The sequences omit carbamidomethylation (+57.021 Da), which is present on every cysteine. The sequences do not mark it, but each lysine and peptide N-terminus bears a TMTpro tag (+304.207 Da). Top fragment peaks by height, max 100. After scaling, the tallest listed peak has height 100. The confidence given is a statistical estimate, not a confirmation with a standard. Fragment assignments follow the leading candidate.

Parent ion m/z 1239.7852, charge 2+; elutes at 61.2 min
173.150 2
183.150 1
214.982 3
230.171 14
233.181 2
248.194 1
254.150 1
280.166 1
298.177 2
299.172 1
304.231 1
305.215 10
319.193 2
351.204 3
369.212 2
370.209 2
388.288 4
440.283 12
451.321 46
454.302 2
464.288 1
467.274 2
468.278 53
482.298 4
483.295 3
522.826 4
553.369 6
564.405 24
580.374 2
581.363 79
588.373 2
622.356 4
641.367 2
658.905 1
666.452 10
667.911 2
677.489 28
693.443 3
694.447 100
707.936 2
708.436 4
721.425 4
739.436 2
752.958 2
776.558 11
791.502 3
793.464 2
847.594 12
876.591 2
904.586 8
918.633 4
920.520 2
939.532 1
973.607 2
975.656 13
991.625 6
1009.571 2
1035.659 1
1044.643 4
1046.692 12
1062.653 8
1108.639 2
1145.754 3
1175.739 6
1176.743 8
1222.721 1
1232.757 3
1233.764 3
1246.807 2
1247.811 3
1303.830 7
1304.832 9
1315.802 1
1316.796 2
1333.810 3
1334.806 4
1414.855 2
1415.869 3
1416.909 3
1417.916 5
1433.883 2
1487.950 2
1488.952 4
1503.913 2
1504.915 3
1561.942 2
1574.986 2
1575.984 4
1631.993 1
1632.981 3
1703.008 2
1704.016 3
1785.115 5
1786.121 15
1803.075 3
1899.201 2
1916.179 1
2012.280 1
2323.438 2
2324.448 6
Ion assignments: 694.45: b3, 581.36: b2, 468.28: b1, 451.32: y1, 677.49: y3, 564.41: y2, 975.66: y7, 1046.69: y8, 847.59: y5, 440.28: a1, 776.56: y4, 666.45: a3, 305.22: cleaved tag, 1304.83: y11 13C, 1062.65: b7, 1176.74: b8 13C, 904.59: b5, 1303.83: y11, 991.63: b6, 553.37: a2, 1175.74: b8, 1785.12: y16, 1417.92: y12 13C, 918.63: y6, 1334.81: b10 13C, 1044.64: b7-H2O, 482.30: PLSAL internal, 1145.75: y9, 1416.91: y12, 791.50: b4, 1233.76: b9 13C, 1415.87: b11-H2O 13C, 1333.81: b10, 1232.76: b9, 1504.92: b12 13C, 1247.81: y10 13C, 1704.02: b15 13C, 1246.81: y10, 298.18: PLS internal, 1503.91: b12, 1414.86: b11-H2O, 876.59: a5, 1487.95: y13, 1574.99: y14, 1316.80: b10-H2O 13C, 1703.01: b15, 973.61: b6-H2O, 369.21: PLSA internal, 1315.80: b10-H2O, 299.17: VAGA internal, 280.17: PLS-H2O internal
Assignment: YLLPLSALGTVAGAAVLLK
Posterior probability: 99%
Mods: only the fixed ones; Theoretical neutral mass: 2477.5482 Da; Share of listed intensity explained: 80%; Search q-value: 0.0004; Organism: Homo sapiens; Measured neutral mass: 2477.556 Da

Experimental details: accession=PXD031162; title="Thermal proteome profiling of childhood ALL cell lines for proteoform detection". Source organism: Homo sapiens. Experimental condition: material: cells; health: childhood B cell precursor acute lymphoblastic leukemia; extract: soluble protein after heat treatment; fraction: 56. Cleavage enzyme: trypsin. Spectra were acquired by HCD fragmentation; the instrument was Q Exactive HF.